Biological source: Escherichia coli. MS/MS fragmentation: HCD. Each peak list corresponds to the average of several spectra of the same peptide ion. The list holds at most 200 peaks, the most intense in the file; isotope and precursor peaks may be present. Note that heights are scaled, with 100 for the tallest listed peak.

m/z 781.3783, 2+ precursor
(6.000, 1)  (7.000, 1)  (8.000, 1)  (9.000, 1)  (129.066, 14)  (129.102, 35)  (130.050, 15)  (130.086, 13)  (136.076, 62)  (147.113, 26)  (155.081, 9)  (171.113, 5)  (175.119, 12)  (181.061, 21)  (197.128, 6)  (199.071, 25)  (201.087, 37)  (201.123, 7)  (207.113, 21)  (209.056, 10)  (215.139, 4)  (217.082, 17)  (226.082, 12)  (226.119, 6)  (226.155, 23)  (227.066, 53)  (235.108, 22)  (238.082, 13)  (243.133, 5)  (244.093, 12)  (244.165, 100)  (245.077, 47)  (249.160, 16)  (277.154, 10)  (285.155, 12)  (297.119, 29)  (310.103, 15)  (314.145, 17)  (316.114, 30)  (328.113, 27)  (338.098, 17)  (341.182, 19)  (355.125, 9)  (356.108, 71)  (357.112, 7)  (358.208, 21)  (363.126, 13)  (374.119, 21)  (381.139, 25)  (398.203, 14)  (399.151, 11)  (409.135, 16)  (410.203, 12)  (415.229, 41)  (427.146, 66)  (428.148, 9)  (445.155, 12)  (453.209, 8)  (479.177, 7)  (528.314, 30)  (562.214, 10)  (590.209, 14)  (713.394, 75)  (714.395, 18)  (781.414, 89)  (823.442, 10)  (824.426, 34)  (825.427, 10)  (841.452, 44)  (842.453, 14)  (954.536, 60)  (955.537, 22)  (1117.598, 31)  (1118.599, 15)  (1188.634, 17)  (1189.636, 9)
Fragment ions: y1-H2O = 129.102 | y1-NH3 = 130.086 | imm(Y) = 136.076 | y1 = 147.113 | internal LG = 171.113 | internal EA = 201.087 | internal AY-CO = 207.113 | a2 = 217.082 | y2-H2O = 226.155 | b2-H2O = 227.066 | internal AY = 235.108 | y2 = 244.165 | b2 = 245.077 | internal YL-CO = 249.160 | internal YL = 277.154 | internal LGN = 285.155 | internal QGQ = 314.145 | internal N(deam)EA = 316.114 | y3-NH3 = 341.182 | b3-H2O = 356.108 | b3-H2O 13C = 357.112 | y3 = 358.208 | b3 = 374.119 | y4-NH3 = 398.203 | y4 = 415.229 | b4-H2O = 427.146 | b4-H2O 13C = 428.148 | b4 = 445.155 | internal N(deam)EAY = 479.177 | y5 = 528.314 | b5-H2O = 590.209 | y7 = 713.394 | y7 13C = 714.395 | y8-NH3 = 824.426 | y8-NH3 13C = 825.427 | y8 = 841.452 | y8 13C = 842.453 | y9 = 954.536 | y9 13C = 955.537 | y10 = 1117.598 | y10 13C = 1118.599 | y11 = 1188.634 | y11 13C = 1189.636
Hits: {"EN(deam)EAYLQGQLGNPK": "very high"}
Modifications: deamidation on N2 | Formula: C67H104N18O25 | Monoisotopic mass: 1560.7420 Da | Matched intensity: 73% | Cleavages seen: 11 of 13